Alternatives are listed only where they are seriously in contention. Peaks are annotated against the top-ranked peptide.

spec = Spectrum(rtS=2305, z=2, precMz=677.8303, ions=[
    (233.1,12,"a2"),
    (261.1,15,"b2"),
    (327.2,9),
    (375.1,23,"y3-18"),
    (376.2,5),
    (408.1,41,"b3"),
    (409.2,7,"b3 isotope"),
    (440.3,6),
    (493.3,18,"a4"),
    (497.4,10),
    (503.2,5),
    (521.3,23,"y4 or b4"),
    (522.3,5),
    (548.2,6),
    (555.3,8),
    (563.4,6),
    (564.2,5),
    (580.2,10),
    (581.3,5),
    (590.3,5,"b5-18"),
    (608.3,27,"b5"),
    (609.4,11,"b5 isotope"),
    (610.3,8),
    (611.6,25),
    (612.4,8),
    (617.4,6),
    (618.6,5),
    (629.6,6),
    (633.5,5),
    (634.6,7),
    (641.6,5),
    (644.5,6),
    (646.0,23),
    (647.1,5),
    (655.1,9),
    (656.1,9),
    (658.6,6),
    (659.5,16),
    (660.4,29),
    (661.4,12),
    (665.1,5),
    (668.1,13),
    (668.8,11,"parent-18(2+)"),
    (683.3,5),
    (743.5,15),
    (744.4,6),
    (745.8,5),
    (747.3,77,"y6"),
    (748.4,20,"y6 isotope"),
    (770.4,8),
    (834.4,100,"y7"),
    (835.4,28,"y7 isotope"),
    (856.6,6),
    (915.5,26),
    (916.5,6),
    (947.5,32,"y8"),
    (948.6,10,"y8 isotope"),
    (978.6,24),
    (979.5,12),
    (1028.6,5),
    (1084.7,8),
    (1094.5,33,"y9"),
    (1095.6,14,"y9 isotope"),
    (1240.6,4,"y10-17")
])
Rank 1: PYFISPEQAM[Oxidation]R
Posterior probability: 99%
PTMs: oxidation on M10
Precursor mass error: +5.4 ppm
Share of listed intensity explained: 55%
Cleavages seen: 4 of 10
Source protein: Proteasome subunit alpha (prcA, P9WHU1)
Species: Mycobacterium tuberculosis
Precursor neutral mass: 1353.646 Da
Peptide ends: one end was not made by the enzyme
Order not shown by the fragments: P1-Y2, P6-R11

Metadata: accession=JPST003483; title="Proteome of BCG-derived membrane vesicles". Derived from Mycobacterium tuberculosis variant bovis BCG. Sample conditions: strain: BCG; material: membrane vesicles; extract: SDS-PAGE in-gel tryptic digest. The protease here was trypsin. The instrument was LTQ Orbitrap Velos Pro. Fragment masses are of low resolution, good to about 0.5 m/z.